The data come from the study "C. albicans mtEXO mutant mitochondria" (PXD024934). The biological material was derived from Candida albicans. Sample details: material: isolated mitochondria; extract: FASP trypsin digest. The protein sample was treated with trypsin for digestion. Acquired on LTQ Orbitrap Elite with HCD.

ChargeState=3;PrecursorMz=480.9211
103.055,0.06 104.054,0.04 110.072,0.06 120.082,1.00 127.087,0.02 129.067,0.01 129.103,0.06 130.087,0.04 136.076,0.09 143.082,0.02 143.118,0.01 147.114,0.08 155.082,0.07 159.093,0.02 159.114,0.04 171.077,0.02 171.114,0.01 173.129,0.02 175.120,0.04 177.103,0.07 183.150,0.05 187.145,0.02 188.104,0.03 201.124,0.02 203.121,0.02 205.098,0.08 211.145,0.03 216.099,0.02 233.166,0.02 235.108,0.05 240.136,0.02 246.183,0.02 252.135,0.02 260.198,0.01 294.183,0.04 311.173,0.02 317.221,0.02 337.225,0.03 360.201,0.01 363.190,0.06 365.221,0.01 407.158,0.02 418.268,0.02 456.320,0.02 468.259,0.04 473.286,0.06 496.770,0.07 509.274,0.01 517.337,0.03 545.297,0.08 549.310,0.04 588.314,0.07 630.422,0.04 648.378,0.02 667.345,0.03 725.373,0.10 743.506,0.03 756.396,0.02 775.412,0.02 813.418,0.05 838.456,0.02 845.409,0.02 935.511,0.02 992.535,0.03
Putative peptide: FGFPGPIHDLANR
Match confidence: almost certain
Molecular formula: C67H97N19O17 | Theoretical neutral mass: 1439.7310 Da | Precursor error: +7.3 ppm | Protein match: Endonuclease (CAALFM_C500280CA, Q5A4X9) | Location: 62-74
Peak identities:
  110.072 immonium H
  120.082 immonium F
  127.087 int(PG-CO)
  155.082 int(PG)
  175.120 y1
  177.103 a2
  183.150 int(PI-CO)
  205.098 b2
  211.145 int(PI)
  252.135 int(PGP)
  360.201 y3
  363.190 y6++
  365.221 int(PGPI)
  468.259 y8++
  473.286 y4
  496.770 y9++
  545.297 y10++
  588.314 y5
  725.373 y6
  838.456 y7
  935.511 y8
  992.535 y9
Probable co-eluting peptide: NTLLSLGLK, 2+, precursor 479.80. Ions: y1 147.114, b2 216.099, y2 260.198, y3 317.221, y5 517.337, y6 630.422, y7 743.506